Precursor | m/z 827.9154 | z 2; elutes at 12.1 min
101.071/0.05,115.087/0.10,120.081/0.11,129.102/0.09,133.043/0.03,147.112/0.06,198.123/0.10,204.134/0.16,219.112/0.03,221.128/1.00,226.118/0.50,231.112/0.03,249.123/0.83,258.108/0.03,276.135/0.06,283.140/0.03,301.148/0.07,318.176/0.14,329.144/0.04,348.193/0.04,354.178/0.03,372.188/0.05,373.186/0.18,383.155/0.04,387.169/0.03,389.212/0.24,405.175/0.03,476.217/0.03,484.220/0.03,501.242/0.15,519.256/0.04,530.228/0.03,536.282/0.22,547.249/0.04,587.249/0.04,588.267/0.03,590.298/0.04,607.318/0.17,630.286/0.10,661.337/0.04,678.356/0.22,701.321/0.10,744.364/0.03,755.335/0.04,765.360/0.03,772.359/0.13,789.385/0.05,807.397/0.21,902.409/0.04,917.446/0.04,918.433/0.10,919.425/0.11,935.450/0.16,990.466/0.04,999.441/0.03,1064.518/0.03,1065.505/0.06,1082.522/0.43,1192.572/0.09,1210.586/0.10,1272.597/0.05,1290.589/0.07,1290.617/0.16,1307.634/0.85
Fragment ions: y1 +K = 147.112, y2 +G = 204.134, y3 +N = 318.176, y4 +A = 389.212, y5 +F = 536.282, y6 +A = 607.318, y7 +A = 678.356, y8 +E = 807.397, y9 +Q = 935.450, y10 +F = 1082.522, y11 +Q = 1210.586, y12 +P = 1307.634, b2 +TF = 249.123, b3 +V = 348.193, y1-18 = 129.102, y3-17 = 301.148, y4-17 = 372.188, y5-17 = 519.256, y8-18 = 789.385, y9-18 = 917.446, y9-17 = 918.433, y10-18 = 1064.518, y10-17 = 1065.505, y11-18 = 1192.572, y12-17 = 1290.617, b2-18 = 231.112, a2 = 221.128, int. PQ-28 = 198.123, int. AF = 219.112, int. PQ = 226.118, int. QE = 258.108, int. QF = 276.135, int. QEA = 329.144, int. PQF = 373.186, int. FQE = 405.175, int. PQFQ = 501.242, int. PQFQE = 630.286, int. PQFQEA = 701.321, imm. Q = 101.071, imm. F = 120.081
Candidate peptides:
  TFVPQFQEAAFANGK | 0.99
PTMs: none; Elemental formula: C77H111N19O22; Calculated monoisotopic mass: 1653.8151 Da; Error: +0.7 ppm; Intensity explained: 87%; Backbone bonds with an ion: 13 of 14; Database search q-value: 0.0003; Neutral mass: 1653.816 Da; Residues whose order the peaks leave open: T1-F2

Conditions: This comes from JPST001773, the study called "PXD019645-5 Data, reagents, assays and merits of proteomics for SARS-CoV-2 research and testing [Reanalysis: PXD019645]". Proteins were digested with trypsin. Instrument | Orbitrap Fusion Lumos.